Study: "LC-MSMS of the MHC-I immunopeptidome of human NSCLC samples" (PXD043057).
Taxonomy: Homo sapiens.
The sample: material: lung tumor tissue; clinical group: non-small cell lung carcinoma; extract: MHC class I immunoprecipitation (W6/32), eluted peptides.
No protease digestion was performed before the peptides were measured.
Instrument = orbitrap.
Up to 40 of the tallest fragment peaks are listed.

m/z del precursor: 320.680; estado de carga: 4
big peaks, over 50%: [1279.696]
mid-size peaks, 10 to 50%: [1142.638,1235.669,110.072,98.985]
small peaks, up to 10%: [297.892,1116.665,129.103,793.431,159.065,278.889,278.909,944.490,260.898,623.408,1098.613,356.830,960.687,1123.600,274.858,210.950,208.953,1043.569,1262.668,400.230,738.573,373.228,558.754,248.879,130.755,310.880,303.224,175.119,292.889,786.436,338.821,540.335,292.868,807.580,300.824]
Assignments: 175.12 y1 +R | 400.23 y3 +PQ | 1043.57 y8 | 1142.64 y9 +V | 1279.70 precursor | 110.07 imm(H)
Best hit: HVRTERTPQR
Confidence: firm, 99%
Formula: C52H90N22O16
Theoretical neutral mass: 1278.6905 Da
Matched intensity: 51%
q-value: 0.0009
Organism: Homo sapiens
Measured neutral mass: 1278.691 Da